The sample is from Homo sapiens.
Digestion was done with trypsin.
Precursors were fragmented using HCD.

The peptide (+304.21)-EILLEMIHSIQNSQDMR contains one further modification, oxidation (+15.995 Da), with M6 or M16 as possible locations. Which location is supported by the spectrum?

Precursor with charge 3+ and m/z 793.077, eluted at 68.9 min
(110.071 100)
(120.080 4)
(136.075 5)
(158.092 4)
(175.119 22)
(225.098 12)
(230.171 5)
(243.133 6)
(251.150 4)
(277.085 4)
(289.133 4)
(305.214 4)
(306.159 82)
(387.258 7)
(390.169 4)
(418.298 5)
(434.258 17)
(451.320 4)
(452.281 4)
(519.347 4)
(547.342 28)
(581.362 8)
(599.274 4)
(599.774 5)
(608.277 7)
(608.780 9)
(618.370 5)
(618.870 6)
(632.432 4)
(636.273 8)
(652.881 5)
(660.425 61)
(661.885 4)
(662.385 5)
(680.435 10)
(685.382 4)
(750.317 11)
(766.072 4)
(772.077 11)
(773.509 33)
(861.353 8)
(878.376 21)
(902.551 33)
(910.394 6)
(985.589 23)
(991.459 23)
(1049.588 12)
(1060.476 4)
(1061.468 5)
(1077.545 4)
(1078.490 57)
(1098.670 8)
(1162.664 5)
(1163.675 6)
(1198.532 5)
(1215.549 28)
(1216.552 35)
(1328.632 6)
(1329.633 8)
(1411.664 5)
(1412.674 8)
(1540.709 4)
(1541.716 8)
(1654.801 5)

On the basis of y(2) at 306.159, y(9) at 1078.490 and y(10) at 1215.549, the site that fits is M6, not M16. Modification site M6, peptide (+304.21)-EILLEM(+15.99)IHSIQNSQDMR.

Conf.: 0.99
Ion assignments: imm H at 110.07, y(1)-NH3 at 158.09, y(1) at 175.12, HS internal at 225.10, LE internal at 243.13, IH internal at 251.15, EM(+15.99) internal at 277.09, y(2)-NH3 at 289.13, tag ion at 305.21, y(2) at 306.16, LEM(+15.99) internal at 390.17, b(1) at 434.26, a(2) at 519.35, b(2) at 547.34, y(10)-H2O++ at 599.27, y(10)-H2O++ isotope at 599.77, y(10)++ at 608.28, y(10)++ isotope at 608.78, a(3) at 632.43, y(5) at 636.27, b(3) at 660.43, y(6) at 750.32, b(4) at 773.51, y(7)-NH3 at 861.35, y(7) at 878.38, b(5) at 902.55, b(6)-CH4SO at 985.59, y(8) at 991.46, b(6) at 1049.59, y(9)-H2O at 1060.48, y(9)-NH3 at 1061.47, y(9) at 1078.49, b(7)-CH4SO at 1098.67, b(7) at 1162.66, b(7) isotope at 1163.68, y(10)-NH3 at 1198.53, y(10) at 1215.55, y(10) isotope at 1216.55, y(11) at 1328.63, y(11) isotope at 1329.63, y(12)-CH4SO at 1411.66, y(12)-CH4SO isotope at 1412.67, y(13)-CH4SO at 1540.71, y(13)-CH4SO isotope at 1541.72